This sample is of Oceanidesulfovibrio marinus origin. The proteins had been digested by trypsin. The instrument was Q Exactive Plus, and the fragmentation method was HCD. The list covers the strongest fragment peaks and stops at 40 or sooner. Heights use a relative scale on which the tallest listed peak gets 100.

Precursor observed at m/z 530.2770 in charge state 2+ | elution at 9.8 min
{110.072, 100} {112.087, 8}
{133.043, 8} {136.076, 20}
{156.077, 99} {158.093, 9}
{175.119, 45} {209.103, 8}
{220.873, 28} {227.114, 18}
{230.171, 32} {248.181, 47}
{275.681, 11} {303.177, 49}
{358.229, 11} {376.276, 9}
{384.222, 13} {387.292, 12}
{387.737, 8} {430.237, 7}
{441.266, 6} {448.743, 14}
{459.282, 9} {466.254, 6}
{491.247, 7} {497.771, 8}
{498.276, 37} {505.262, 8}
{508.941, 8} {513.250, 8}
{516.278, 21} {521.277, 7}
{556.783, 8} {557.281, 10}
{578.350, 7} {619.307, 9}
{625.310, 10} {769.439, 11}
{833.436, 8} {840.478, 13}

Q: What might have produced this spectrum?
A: {"(tmt)-NM(ox)QLTAH": "high, 95%"}

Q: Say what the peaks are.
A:
H immonium: 110.072
y1: 156.077
precursor-CH4SO^2+: 498.276
intact tag: 230.171
y2: 227.114
b6-CH4SO: 840.478
b5-CH4SO: 769.439
b3: 619.307
y2-H2O: 209.103
b5: 833.436
b2: 491.247

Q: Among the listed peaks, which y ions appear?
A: y1 and y2.

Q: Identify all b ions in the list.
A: b2, b3 and b5.

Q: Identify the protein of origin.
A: M23 family peptidase (DQK91_06930, A0A6P1ZIT5), residues 66 to 72 (other genes whose proteins hold it: 1).